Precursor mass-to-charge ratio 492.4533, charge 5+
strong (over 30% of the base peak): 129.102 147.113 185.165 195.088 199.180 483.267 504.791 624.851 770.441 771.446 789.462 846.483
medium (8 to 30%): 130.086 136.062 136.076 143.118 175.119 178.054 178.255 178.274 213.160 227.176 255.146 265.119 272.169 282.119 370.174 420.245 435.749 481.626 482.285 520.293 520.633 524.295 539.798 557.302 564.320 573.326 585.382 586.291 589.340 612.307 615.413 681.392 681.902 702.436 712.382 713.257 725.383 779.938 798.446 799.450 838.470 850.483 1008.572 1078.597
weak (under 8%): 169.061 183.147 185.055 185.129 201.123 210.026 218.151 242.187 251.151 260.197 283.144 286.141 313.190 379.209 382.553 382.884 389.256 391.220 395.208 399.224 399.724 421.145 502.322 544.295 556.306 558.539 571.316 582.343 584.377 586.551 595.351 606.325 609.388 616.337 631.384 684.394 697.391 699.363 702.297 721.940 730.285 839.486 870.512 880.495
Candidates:
  VQGHDYEAGGSVIHPLNLHMKR	90%
Mods: none
Chemical formula: C107H168N34O31S
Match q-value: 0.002
Protein match: Prenylcysteine oxidase 1 (Pcyox1, Q9CQF9)
Observed mass: 2457.230 Da
Order not fixed by the main ion series: V1-G3, H4-A8, S11-V12, P15-L16, H19-K21
Peak identities: {"y1": 175.119, "y4": 571.316, "y5": 684.394, "y6": 798.446, "y6^2": 399.724, "y8": 1008.572, "y8^2": 504.791, "y9^2": 573.326, "y9^3": 382.553, "y10^3": 420.245, "y12^3": 482.285, "y14^2": 779.938, "y14^3": 520.293, "y19^3": 725.383, "immonium Y": 136.076, "y9^3 13C": 382.884}
Probable second peptide in the scan: LVGEPVLGAK [z=2] - y1 147.113, b2 213.160, y2 218.151, b4 399.224, y6 584.377, b6 595.351, y8 770.441

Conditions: Source species: Mus musculus. Protease for the digest: trypsin. Instrument used: Orbitrap Fusion Lumos. Fragmentation used: HCD.